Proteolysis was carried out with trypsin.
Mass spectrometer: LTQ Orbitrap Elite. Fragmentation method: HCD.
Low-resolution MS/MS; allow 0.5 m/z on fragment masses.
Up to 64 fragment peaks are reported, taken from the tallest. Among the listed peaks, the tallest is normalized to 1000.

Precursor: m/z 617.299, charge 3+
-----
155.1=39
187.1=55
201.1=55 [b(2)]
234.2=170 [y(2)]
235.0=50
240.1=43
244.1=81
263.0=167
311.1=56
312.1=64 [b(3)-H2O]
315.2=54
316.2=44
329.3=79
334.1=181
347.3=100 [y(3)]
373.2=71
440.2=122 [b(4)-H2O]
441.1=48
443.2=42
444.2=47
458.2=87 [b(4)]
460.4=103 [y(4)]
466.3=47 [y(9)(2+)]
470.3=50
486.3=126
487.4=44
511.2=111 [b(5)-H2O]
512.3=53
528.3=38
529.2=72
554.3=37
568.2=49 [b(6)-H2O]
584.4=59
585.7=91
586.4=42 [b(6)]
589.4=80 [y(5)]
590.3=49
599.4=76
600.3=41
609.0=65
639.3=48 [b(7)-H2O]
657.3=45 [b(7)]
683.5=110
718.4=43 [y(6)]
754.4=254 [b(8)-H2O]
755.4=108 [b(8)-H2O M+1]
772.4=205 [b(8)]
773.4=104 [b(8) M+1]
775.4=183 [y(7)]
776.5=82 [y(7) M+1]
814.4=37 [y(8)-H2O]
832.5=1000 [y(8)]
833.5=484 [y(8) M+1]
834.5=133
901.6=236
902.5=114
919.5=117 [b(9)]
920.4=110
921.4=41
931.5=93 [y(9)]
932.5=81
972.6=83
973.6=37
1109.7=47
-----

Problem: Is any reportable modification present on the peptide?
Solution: None to report.

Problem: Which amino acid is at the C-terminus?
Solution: Residue: lysine (K).

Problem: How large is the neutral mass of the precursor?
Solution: The m/z less the proton mass (1.00728), all multiplied by 3, is 1848.875 Da.

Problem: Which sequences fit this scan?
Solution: EAEQAGADFVGGEELISK
Chance of being right: 99%

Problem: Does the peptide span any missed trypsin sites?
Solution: No, none.